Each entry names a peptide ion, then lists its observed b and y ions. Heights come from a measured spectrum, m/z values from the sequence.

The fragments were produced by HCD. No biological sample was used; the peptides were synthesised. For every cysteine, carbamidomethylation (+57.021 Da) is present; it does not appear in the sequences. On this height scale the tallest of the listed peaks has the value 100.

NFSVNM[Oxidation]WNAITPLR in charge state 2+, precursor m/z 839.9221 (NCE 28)
175.119 : 13 "y1"
262.119 : 57 "b2"
288.203 : 2 "y2"
349.151 : 18 "b3"
385.256 : 92 "y3"
486.303 : 100 "y4"
559.295 : 2 "y9(2+)"
562.262 : 3 "b5"
599.388 : 22 "y5"
616.316 : 12 "y10(2+)"
665.850 : 3 "y11(2+)"
670.425 : 28 "y6"
709.297 : 6 "b6"
709.366 : 5 "y12(2+)"
782.901 : 5 "y13(2+)"
784.468 : 44 "y7"
895.377 : 3 "b7"
970.547 : 46 "y8"
1009.420 : 2 "b8"
1080.457 : 6 "b9"
1117.582 : 16 "y9"
1193.541 : 4 "b10"
1231.625 : 61 "y10"
1294.589 : 3 "b11"
1330.694 : 14 "y11"
1417.726 : 20 "y12"

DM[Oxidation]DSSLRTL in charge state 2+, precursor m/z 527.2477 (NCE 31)
132.102 : 9 "y1"
233.150 : 8 "y2"
263.070 : 34 "b2"
378.097 : 15 "b3"
389.251 : 14 "y3"
411.177 : 3 "b7(2+)"
461.700 : 4 "b8(2+)"
465.129 : 5 "b4"
469.734 : 4 "y8(2+)"
502.335 : 14 "y4"
589.367 : 31 "y5"
676.399 : 47 "y6"
791.426 : 100 "y7"
821.346 : 3 "b7"
922.393 : 2 "b8"

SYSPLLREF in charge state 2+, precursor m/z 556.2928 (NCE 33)
166.086 : 5 "y1"
251.103 : 43 "b2"
338.135 : 11 "b3"
339.203 : 1 "y5(2+)"
387.729 : 47 "y6(2+)"
431.245 : 7 "y7(2+)"
451.230 : 11 "y3"
564.314 : 35 "y4"
677.398 : 35 "y5"
774.451 : 100 "y6"
817.457 : 1 "b7"
861.483 : 87 "y7"

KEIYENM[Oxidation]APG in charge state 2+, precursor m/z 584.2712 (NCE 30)
173.092 : 100 "y2"
244.129 : 6 "y3"
258.145 : 1 "b2"
371.229 : 5 "b3"
389.193 : 4 "b6(2+)"
462.710 : 19 "b7(2+)"
534.292 : 3 "b4"
663.335 : 4 "b5"
777.378 : 9 "b6"
924.413 : 6 "b7"
995.450 : 21 "b8"

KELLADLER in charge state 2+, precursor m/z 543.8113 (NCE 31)
175.119 : 15 "y1"
258.145 : 12 "b2"
304.162 : 2 "y2"
371.229 : 13 "b3"
417.246 : 29 "y3"
484.313 : 6 "b4"
532.273 : 16 "y4"
555.350 : 2 "b5"
603.310 : 52 "y5"
670.377 : 6 "b6"
716.394 : 55 "y6"
829.478 : 100 "y7"
912.504 : 2 "b8"
958.520 : 81 "y8"

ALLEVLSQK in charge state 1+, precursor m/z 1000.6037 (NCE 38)
147.113 : 20 "y1"
185.128 : 97 "b2"
275.171 : 13 "y2"
298.213 : 100 "b3"
362.203 : 58 "y3"
427.255 : 90 "b4"
475.287 : 29 "y4"
526.324 : 22 "b5"
574.356 : 11 "y5"
639.408 : 2 "b6"
703.398 : 4 "y6"
816.483 : 2 "y7"